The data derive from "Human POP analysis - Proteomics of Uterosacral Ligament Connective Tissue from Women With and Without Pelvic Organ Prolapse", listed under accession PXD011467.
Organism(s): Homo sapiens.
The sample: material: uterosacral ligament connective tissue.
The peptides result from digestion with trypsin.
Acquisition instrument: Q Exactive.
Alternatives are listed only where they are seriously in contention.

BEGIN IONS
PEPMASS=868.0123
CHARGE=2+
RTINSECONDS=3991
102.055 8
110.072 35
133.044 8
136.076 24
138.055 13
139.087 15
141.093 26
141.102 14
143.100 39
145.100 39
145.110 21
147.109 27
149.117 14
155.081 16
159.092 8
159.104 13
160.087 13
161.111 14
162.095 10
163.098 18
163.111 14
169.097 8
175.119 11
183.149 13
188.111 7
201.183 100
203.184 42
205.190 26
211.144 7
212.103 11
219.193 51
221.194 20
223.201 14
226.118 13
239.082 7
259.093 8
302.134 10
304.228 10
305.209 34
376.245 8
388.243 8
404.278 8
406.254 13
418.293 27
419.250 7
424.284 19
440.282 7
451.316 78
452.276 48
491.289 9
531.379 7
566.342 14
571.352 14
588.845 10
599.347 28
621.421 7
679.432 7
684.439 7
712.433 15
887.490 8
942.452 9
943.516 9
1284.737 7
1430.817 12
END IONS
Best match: [iTRAQ8plex]-FFLSSGLIDK[iTRAQ8plex], 99%
Molecular formula: C68[13C]14H131N17[15N]2O21; Monoisotopic mass: 1734.0177 Da; Precursor error: -4.4 ppm; Matched intensity: 23%; Bond coverage: 7 of 9; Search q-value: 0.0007; From protein: Transmembrane protein 43 (TMEM43, Q9BTV4); Species: Homo sapiens; Residues whose order the peaks leave open: S4-G6
Fragment matches: 305.209 (tag ion), 424.284 (a1+), 451.316 (y1+), 452.276 (b1+), 566.342 (y2+), 571.352 (a2+), 599.347 (b2+), 679.432 (y3+), 684.439 (a3+), 712.433 (b3+), 943.516 (b6+)